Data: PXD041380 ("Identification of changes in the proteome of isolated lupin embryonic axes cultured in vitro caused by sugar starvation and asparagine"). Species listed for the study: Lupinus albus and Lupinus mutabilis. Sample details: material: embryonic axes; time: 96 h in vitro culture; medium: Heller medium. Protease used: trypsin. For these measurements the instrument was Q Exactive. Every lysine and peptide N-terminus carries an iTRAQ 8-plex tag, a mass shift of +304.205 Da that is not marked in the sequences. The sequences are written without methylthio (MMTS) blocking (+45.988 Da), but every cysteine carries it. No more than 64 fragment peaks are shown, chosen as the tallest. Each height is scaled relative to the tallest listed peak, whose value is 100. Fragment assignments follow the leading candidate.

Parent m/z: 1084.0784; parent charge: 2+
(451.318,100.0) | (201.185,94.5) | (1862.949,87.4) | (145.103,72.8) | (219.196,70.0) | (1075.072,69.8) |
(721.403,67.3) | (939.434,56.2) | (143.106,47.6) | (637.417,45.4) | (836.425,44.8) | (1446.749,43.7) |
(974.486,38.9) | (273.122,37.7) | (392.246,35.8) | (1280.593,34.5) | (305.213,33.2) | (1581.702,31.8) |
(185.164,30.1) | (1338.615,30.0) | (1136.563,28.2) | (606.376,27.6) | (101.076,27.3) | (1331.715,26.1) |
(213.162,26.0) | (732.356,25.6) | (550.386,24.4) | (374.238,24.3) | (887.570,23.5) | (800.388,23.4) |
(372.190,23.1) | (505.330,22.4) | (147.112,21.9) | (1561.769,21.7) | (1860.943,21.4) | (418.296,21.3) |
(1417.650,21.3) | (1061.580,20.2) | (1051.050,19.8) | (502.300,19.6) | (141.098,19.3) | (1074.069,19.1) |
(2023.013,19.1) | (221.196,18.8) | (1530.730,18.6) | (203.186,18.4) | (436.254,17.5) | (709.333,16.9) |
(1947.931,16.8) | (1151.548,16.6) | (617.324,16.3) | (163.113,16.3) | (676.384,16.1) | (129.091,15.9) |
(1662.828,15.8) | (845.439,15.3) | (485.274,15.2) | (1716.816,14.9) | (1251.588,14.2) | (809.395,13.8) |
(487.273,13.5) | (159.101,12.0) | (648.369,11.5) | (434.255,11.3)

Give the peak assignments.
305.213 [tag ion], 392.246 [b1], 451.318 [y1], 505.330 [b2], 550.386 [y2], 606.376 [b3], 637.417 [y3], 709.333 [b9++], 721.403 [b4], 800.388 [b11-H2O++], 809.395 [b11++], 836.425 [b5], 887.570 [y5], 1075.072 [precursor-H2O++], 1151.548 [b7], 1280.593 [b8], 1331.715 [y8], 1417.650 [b9], 1446.749 [y9], 1530.730 [b10], 1561.769 [y10], 1662.828 [y11], 1716.816 [b12]

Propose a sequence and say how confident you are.
SLTN[+0.9840]DWEEHLSVK
Certainty: 99%
Lower-ranked matches: none

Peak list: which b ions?
b1, b2, b3, b4, b5, b7, b8, b9, b10, b11 and b12.

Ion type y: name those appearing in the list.
y1, y2, y3, y5, y8, y9, y10 and y11.

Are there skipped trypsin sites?
No.

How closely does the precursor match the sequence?
The deviation from the calculated m/z of 1084.0782 is +0.2 ppm.